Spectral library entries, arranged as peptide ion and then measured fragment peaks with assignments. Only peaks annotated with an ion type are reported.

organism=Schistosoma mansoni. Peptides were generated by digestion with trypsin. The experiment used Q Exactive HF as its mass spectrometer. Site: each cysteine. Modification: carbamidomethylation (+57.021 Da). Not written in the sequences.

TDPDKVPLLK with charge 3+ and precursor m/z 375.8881
84.08 347 K-NH3 immonium
86.10 999 L/I immonium
88.04 37 D immonium
129.10 422 y1-H2O
130.09 131 y1-NH3
147.11 212 y1
189.09 211 a2
217.08 178 b2
260.20 166 y2
324.23 114 internal-PLL
341.18 145 internal-PDK
373.28 35 y3
440.25 155 internal-PDKV
470.33 514 y4
697.49 71 y6
812.52 145 y7
Posterior probability: 0.99

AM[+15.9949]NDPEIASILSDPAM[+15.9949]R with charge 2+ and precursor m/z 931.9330
175.12 60 y1
219.08 204 b2
377.11 98 internal-M[+15.9949]ND
426.24 994 y4-CH4SO
448.15 128 b4
490.24 999 y4
692.30 120 y6
708.37 133 y13++
805.39 209 y7
1005.51 237 y9
1012.54 719 y10-CH4SO
1076.54 389 y10
1351.72 519 y13-CH4SO
1415.72 232 y13
Posterior probability: 0.99

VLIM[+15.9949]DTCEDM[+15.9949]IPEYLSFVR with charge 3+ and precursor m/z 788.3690
175.12 31 y1
185.16 30 a2
199.11 37 internal-PE-CO
213.16 33 b2
227.10 57 internal-PE
263.07 25 internal-M[+15.9949]D
376.15 12 internal-IM[+15.9949]D
390.16 34 internal-PEY
405.10 22 internal-CED
421.25 12 y3
473.28 18 b4
505.77 15 y8++
508.29 61 y4
588.30 12 b5
621.37 47 y5
689.35 23 b6
784.43 233 y6
849.38 22 b7
913.48 123 y7
978.43 18 b8
992.52 13 y8-H2O
993.51 13 y8-NH3
1010.53 999 y8
1093.45 115 b9
1123.62 26 y9
1240.48 22 b10
Posterior probability: 0.99